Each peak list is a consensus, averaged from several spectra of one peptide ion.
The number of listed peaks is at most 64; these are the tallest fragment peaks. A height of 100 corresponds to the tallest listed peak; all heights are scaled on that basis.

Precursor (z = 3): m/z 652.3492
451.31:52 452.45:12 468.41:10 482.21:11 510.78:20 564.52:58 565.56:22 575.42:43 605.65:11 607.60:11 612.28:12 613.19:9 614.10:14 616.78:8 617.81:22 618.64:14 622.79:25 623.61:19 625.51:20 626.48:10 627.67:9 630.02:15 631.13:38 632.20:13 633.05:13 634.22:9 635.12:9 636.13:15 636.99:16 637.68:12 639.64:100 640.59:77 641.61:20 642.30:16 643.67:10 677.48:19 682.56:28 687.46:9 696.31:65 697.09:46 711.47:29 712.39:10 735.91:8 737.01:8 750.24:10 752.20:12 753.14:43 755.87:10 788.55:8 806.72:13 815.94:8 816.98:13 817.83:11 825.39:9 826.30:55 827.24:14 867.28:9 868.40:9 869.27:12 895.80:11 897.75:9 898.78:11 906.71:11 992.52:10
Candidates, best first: {"[iTRAQ8plex]-YQDDHGEEILK[iTRAQ8plex]": 0.99}
Modified residues: an iTRAQ 8-plex tag on the N-terminus and an iTRAQ 8-plex tag on K11
Chemical formula: C72[13C]14H135N21[15N]2O28
Share of listed intensity explained: 47%
Bonds covered: 8 of 10
Species: Arabidopsis thaliana
Residues whose order the peaks leave open: Y1-D3
What each peak is: 451.31 [y1] | 452.45 [y1 M+1] | 468.41 [y5^2 or b1] | 482.21 [b5^2] | 510.78 [b6^2] | 564.52 [y2] | 575.42 [b7^2] | 622.79 [y8^2] | 639.64 [b8^2] | 677.48 [y3] | 696.31 [b9^2] | 711.47 [b3] | 712.39 [b3 M+1] | 753.14 [b10^2] | 788.55 [y4-H2O] | 806.72 [y4] | 826.30 [b4] | 827.24 [b4 M+1] | 992.52 [y6]

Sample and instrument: This one is from Arabidopsis thaliana. For these spectra the fragmentation method was CID. Fragment masses are of low resolution, good to about 0.5 m/z.